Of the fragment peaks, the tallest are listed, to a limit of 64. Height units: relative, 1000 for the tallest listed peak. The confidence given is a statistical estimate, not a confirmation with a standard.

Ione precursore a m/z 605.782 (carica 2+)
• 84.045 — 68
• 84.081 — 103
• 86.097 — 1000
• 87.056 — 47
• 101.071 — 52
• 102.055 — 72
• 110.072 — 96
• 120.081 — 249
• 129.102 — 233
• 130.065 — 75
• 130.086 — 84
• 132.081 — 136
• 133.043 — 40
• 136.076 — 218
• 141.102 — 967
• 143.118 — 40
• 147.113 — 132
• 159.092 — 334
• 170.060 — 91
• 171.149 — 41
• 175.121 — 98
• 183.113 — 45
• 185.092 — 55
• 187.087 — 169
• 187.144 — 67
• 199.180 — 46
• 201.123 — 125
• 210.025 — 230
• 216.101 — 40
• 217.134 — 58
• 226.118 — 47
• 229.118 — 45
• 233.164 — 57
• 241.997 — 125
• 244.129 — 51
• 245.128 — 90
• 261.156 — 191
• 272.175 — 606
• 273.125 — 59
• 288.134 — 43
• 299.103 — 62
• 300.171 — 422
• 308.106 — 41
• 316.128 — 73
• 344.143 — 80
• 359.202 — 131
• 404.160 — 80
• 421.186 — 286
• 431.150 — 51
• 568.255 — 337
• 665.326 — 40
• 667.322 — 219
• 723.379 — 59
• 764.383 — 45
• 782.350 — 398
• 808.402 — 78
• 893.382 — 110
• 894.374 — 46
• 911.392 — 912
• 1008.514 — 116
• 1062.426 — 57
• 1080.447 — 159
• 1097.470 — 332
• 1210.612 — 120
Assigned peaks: 84.05 (Imm-E-H2O), 84.08 (Imm-K-NH3), 86.10 (Imm-L/I), 87.06 (Imm-N), 102.06 (Imm-E), 120.08 (Imm-F), 129.10 (y1-H2O), 130.09 (y1-NH3), 133.04 (Imm-C(cam)), 147.11 (y1), 159.09 (Imm-W), 244.13 (y2-NH3), 261.16 (y2), 272.18 (a2), 288.13 (int WE-CO), 300.17 (b2), 308.11 (int FC[Carbamidomethyl]), 316.13 (int WE), 344.14 (int EDV), 404.16 (y3-NH3), 421.19 (y3), 568.26 (y4), 667.32 (y5), 782.35 (y6), 893.38 (y7-H2O), 894.37 (y7-NH3), 911.39 (y7), 1080.45 (y8-NH3), 1097.47 (y8)
First choice: IWEDVFC[Carbamidomethyl]NK
Probability correct: 0.99
Modified residues: carbamidomethylation on C7
Chemical formula: C55H79N13O16S
Monoisotopic mass: 1209.5488 Da
Share of listed intensity explained: 64%
Cleavages seen: 8 of 8
Residues whose order the peaks leave open: none

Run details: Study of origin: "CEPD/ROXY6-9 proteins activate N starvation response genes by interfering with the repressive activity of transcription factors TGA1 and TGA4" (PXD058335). The sample was obtained from Arabidopsis thaliana. Proteins were digested with trypsin. Measurements were performed with Q Exactive HF as the instrument. Fragment m/z values are singly charged equivalents where a charge could be assigned, and as recorded otherwise.